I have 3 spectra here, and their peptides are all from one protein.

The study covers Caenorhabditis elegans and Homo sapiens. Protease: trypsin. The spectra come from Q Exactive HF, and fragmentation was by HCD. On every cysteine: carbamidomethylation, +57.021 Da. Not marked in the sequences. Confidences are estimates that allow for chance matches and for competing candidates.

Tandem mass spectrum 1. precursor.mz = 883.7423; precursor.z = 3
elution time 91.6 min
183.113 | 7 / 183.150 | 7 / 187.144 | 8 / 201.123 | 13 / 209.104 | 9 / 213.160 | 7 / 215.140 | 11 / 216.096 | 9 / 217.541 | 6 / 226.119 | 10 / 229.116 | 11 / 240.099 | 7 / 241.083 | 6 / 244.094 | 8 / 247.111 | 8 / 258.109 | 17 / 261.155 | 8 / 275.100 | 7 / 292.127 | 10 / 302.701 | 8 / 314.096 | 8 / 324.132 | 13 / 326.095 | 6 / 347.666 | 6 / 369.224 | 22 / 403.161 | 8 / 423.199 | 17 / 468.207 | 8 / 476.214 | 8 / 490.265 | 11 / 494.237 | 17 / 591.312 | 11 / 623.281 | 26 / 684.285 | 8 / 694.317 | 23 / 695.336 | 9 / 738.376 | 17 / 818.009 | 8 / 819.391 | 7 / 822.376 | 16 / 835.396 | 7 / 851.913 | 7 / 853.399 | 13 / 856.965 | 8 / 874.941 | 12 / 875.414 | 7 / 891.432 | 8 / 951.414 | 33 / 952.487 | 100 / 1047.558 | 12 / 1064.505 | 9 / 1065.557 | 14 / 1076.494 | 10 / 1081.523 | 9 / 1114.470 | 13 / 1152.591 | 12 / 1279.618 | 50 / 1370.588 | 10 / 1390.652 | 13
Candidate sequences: {"HADVAEAQEYQQPTDIDFTTQGGK": 0.99}
Peak labels: 209.104 is b2, 226.119 is int QP, 240.099 is int QE-H2O, 258.109 is int QE, 261.155 is y3, 292.127 is int YQ, 324.132 is b3, 347.666 is b7^2+, 423.199 is b4, 476.214 is b9^2+, 490.265 is y5, 494.237 is b5, 591.312 is y6, 623.281 is b6, 694.317 is b7, 695.336 is y13-H2O^2+, 738.376 is y7, 822.376 is b8, 835.396 is y8-H2O, 853.399 is y8, 951.414 is b9, 1064.505 is y10-NH3, 1081.523 is y10, 1114.470 is b10, 1279.618 is y12, 1370.588 is b12, 1390.652 is y13-NH3

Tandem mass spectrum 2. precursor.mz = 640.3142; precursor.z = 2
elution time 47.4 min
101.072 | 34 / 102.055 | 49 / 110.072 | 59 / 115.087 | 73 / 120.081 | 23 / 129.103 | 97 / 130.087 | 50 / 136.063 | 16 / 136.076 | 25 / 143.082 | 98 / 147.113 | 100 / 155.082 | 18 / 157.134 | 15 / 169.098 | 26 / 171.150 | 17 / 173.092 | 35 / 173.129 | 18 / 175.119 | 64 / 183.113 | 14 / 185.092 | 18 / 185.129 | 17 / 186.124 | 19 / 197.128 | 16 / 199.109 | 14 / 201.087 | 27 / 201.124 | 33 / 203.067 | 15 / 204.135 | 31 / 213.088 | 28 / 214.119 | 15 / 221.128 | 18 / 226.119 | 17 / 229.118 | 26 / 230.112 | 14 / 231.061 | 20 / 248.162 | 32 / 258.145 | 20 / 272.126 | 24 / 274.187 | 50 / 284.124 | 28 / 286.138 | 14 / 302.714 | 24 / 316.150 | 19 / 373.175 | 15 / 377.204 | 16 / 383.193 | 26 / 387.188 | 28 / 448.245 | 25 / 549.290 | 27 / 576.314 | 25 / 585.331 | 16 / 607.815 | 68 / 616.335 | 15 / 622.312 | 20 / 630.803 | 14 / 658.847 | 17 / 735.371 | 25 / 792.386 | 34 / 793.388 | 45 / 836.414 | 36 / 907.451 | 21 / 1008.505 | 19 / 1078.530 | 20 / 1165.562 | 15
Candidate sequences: {"AAETATWTAETK": 0.99}
Peak labels: 102.055 is Imm-E, 115.087 is a2, 129.103 is y1-H2O, 130.087 is y1-NH3, 143.082 is b2, 147.113 is y1, 248.162 is y2, 272.126 is b3, 373.175 is b4, 377.204 is y3, 448.245 is y4, 549.290 is y5, 735.371 is y6, 836.414 is y7, 907.451 is y8, 1008.505 is y9

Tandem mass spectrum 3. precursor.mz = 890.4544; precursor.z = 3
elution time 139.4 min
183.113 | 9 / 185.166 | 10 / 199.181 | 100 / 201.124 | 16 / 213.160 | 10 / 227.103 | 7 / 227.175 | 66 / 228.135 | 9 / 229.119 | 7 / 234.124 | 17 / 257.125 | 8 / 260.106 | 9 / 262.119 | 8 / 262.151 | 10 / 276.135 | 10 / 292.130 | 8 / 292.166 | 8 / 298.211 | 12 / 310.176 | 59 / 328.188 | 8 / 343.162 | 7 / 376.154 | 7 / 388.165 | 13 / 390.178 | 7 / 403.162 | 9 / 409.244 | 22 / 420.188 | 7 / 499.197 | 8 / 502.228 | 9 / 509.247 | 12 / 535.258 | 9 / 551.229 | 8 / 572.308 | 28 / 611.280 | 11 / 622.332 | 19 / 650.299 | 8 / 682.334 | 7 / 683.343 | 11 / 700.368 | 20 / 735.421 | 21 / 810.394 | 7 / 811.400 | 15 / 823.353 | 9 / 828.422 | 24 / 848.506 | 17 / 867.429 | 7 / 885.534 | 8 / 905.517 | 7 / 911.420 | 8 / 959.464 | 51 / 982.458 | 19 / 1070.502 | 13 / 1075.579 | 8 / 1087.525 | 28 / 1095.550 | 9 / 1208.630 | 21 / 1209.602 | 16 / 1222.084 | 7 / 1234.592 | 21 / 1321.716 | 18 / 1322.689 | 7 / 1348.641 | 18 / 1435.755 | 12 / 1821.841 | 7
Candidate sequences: {"LLATQAHLGSTN[Deamidated]LNFQMQQYVYK": 0.98}
Peak labels: 199.181 is a2, 201.124 is int N[Deamidated]L-CO, 227.175 is b2, 228.135 is int LN, 229.119 is int N[Deamidated]L, 234.124 is int NF-CO, 257.125 is int QQ, 260.106 is int QM, 262.119 is int NF, 276.135 is int FQ, 292.130 is int QY, 292.166 is y2-H2O, 298.211 is b3, 310.176 is y2, 343.162 is int N[Deamidated]LN, 388.165 is int QMQ, 390.178 is int NFQ, 409.244 is y3, 420.188 is int QQY, 551.229 is int MQQY, 572.308 is y4, 683.343 is y5-NH3, 700.368 is y5, 735.421 is b7, 811.400 is y6-NH3, 828.422 is y6, 848.506 is b8, 905.517 is b9, 911.420 is y15^2+, 959.464 is y7, 1070.502 is y8-NH3, 1075.579 is b11-H2O, 1087.525 is y8, 1208.630 is b12, 1222.084 is y21^2+, 1234.592 is y9, 1321.716 is b13, 1348.641 is y10, 1435.755 is b14, 1821.841 is y15

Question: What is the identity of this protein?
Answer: Small ribosomal subunit protein uS2 (rps-0, P46769, Caenorhabditis elegans).

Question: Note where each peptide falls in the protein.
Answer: LLATQAHLGSTNLNFQMQQYVYK (18-40), HADVAEAQEYQQPTDIDFTTQGGK (223-246), AAETATWTAETK (251-262).

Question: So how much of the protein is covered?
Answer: Residue count: 59 covered of 276 total (21%).